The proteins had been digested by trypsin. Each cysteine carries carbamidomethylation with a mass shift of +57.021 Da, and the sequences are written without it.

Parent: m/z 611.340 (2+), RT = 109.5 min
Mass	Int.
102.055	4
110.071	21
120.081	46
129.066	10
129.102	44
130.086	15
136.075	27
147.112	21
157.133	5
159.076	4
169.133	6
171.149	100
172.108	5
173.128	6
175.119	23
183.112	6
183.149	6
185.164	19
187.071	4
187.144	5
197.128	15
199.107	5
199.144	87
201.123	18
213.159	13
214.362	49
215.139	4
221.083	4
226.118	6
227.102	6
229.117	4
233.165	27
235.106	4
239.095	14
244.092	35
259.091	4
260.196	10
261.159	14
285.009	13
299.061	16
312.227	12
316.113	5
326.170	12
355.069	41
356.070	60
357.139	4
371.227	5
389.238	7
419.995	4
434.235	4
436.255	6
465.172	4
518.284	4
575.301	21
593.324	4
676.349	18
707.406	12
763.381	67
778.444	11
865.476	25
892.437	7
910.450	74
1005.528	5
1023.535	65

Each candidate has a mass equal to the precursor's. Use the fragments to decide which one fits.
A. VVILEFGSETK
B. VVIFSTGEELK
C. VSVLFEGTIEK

Answer: B (VVIFSTGEELK).

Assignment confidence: 99%
Peak annotations: imm E (102.055), imm F (120.081), y1-H2O (129.102), y1-NH3 (130.086), y1 (147.112), internal TG (159.076), a2 (171.149), internal VI-CO (185.164), internal GE (187.071), b2 (199.144), internal VI (213.159), internal IF-CO (233.165), internal FS (235.106), internal EE (259.091), y2 (260.196), internal IF (261.159), b3 (312.227), internal GEE (316.113), y3-H2O (371.227), y3 (389.238), y4 (518.284), y5 (575.301), y6 (676.349), y7 (763.381), y8-H2O (892.437), y8 (910.450), y9-H2O (1005.528), y9 (1023.535)